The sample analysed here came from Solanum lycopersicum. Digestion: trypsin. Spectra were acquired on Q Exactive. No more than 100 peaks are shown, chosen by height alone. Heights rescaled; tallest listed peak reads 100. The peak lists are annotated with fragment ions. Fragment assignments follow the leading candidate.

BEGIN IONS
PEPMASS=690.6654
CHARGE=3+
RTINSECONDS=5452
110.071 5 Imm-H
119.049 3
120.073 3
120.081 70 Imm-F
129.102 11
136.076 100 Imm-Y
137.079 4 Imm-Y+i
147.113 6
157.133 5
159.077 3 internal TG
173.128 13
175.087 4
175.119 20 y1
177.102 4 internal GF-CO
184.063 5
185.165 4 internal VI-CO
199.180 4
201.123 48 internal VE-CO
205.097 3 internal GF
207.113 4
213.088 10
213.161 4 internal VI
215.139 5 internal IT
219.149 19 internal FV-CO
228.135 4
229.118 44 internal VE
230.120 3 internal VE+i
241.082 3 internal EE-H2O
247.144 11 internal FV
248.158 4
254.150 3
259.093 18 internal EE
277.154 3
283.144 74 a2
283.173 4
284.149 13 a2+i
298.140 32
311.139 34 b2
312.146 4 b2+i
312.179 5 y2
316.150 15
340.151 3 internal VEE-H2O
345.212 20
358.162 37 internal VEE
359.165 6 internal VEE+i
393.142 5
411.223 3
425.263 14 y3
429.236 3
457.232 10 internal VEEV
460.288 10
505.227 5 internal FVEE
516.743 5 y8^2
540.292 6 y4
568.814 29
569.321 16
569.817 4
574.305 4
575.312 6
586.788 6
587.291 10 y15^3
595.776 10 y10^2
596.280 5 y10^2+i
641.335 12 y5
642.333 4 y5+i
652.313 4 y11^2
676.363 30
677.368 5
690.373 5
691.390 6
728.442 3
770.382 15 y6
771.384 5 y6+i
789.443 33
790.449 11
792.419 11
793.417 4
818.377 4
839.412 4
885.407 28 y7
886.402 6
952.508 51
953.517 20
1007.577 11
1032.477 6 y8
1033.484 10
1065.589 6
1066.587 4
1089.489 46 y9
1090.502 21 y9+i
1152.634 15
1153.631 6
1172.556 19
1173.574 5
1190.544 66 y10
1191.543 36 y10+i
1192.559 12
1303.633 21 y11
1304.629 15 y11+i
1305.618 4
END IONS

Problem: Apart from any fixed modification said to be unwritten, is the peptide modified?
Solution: The answer is no.

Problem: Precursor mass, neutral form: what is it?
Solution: Applying (m/z − 1.00728) × 3 yields 2068.974 Da.

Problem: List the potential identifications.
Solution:
1. YFVEEVITGFDETDLHR - high, 99%